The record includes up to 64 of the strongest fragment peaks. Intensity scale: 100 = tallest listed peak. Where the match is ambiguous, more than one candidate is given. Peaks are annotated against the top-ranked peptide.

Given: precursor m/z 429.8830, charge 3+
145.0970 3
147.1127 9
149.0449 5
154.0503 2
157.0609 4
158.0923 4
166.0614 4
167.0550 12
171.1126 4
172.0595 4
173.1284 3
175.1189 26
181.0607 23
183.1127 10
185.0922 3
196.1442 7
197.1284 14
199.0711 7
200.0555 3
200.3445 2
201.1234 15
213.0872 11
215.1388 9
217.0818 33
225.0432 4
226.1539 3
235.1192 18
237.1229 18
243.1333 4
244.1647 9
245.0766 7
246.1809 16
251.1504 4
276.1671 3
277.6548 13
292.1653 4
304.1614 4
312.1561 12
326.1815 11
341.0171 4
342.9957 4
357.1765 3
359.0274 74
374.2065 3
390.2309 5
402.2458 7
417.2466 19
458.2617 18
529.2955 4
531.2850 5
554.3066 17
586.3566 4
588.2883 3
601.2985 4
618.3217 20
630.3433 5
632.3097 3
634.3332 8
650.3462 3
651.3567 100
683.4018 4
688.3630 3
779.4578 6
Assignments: 175.1189 [y1]; 304.1614 [y2]; 417.2466 [y3]; 554.3066 [y4]; 277.6548 [y4 2+]; 651.3567 [y5]; 326.1815 [y5 2+]; 779.4578 [y6]; 390.2309 [y6 2+]; 245.0766 [b2]; 158.0923 [y1-NH3]; 634.3332 [y5-NH3]; 217.0818 [a2]
Putative peptide: DETYKPHLER
Assignment confidence: high, 99%
PTMs: none | Molecular formula: C56H86N16O19 | Calculated mass: 1286.6255 Da | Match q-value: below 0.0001 | From protein: E3 ubiquitin-protein ligase ZFP91 (ZFP91, Q96JP5) | Organism: Homo sapiens | Neutral mass: 1286.627 Da | Order taken from the database: D1-E2, T3-Y4

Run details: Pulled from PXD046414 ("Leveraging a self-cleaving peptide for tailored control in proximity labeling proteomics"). The analysed material came from Homo sapiens. Experimental condition: material: cells; extract: streptavidin pull-down of biotinylated proteins. The proteins were cleaved with trypsin. Measured on Q Exactive HF. Peaks come from MaxQuant's processed lists, in which most multiply charged fragments are given as 1+.